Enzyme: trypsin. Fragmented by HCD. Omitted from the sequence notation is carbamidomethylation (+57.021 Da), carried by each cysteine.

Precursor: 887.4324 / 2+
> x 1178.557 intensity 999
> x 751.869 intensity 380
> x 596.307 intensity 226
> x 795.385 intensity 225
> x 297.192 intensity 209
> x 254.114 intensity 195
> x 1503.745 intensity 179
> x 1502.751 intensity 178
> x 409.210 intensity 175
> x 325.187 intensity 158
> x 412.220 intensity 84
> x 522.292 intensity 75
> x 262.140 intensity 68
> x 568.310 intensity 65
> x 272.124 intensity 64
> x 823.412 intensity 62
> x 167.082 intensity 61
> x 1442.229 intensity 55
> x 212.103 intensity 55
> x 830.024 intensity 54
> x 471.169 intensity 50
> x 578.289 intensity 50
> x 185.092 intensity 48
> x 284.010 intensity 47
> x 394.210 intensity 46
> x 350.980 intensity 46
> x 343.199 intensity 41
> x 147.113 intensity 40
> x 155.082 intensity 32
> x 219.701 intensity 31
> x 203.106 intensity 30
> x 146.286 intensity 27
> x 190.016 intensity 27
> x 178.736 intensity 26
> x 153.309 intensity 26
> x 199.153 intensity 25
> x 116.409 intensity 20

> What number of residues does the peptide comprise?
17 amino acid residues.

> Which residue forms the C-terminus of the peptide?
K, lysine.

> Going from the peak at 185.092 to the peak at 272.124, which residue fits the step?
A gap of 87.032 fits serine (S), residue mass 87.032.

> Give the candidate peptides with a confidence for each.
PSSPGGLPEEDSVLFN[+0.9840]K 99%

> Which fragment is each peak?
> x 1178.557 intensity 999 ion y10+
> x 751.869 intensity 380 ion y14++
> x 596.307 intensity 226 ion b7+
> x 795.385 intensity 225 ion y15++
> x 297.192 intensity 209 ion unknown
> x 254.114 intensity 195 ion b3-H2O+
> x 1503.745 intensity 179 ion y14+ M+1
> x 1502.751 intensity 178 ion y14+
> x 409.210 intensity 175 ion y3+
> x 325.187 intensity 158 ion int. PGGL
> x 412.220 intensity 84 ion unknown
> x 522.292 intensity 75 ion y4+
> x 262.140 intensity 68 ion y2+
> x 568.310 intensity 65 ion a7+
> x 272.124 intensity 64 ion b3+
> x 823.412 intensity 62 ion y7+
> x 167.082 intensity 61 ion b2-H2O+
> x 1442.229 intensity 55 ion unknown
> x 212.103 intensity 55 ion int. PGG
> x 830.024 intensity 54 ion unknown
> x 471.169 intensity 50 ion unknown
> x 578.289 intensity 50 ion b7-H2O+
> x 185.092 intensity 48 ion b2+
> x 284.010 intensity 47 ion unknown
> x 394.210 intensity 46 ion unknown
> x 350.980 intensity 46 ion unknown
> x 343.199 intensity 41 ion unknown
> x 147.113 intensity 40 ion y1+
> x 155.082 intensity 32 ion int. PG
> x 219.701 intensity 31 ion unknown
> x 203.106 intensity 30 ion unknown
> x 146.286 intensity 27 ion unknown
> x 190.016 intensity 27 ion unknown
> x 178.736 intensity 26 ion unknown
> x 153.309 intensity 26 ion unknown
> x 199.153 intensity 25 ion unknown
> x 116.409 intensity 20 ion unknown

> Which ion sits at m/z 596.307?
At m/z 596.307: b7+, corresponding to the first 7 residues (PSSPGGL), charge 1+.

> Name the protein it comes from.
Rab GTPase-activating protein 1-like (RABGAP1L, Q5R372), residues 117 to 133.

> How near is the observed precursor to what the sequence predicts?
The mass error is +1.9 ppm, as the calculated m/z is 887.4307.